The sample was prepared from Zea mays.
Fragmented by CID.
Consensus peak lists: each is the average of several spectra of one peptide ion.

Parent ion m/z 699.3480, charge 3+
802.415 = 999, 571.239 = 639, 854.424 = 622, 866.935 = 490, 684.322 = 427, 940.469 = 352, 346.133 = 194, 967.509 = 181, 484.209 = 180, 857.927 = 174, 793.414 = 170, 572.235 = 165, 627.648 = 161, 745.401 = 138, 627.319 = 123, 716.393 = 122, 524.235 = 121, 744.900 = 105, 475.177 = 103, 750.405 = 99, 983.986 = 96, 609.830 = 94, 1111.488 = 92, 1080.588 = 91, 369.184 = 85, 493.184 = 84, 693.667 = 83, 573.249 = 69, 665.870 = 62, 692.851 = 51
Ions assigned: 369.184 y4, 484.209 y5 +D, 571.239 y6 +S, 684.322 y7 +L, 854.424 y9 +GL, 967.509 y10 +I, 1080.588 y11 +L, 665.870 y13²⁺ +LH, 716.393 y14²⁺ +T, 744.900 y15²⁺ +G, 802.415 y16²⁺ +N(+0.98), 866.935 y17²⁺ +E, 940.469 y18²⁺ +F, 627.319 y18³⁺, 983.986 y19²⁺ +S, 493.184 b4, 793.414 y16-H2O²⁺, 857.927 y17-H2O²⁺, 346.133 b3-H2O, 475.177 b4-H2O, 1111.488 b10-H2O, 693.667 p-NH3³⁺, 572.235 y6 isotope, 627.648 y18³⁺ isotope, 745.401 y15²⁺ isotope
Suggested sequence: ESFEN(+0.98)GTLHLIGLLSDGGVH (confidence 99%)
Modifications: deamidation on N5 | Calculated monoisotopic mass: 2095.0222 Da | Share of listed intensity explained: 93% | Order not fixed by the main ion series: L8-H9, G12-L13, G17-H20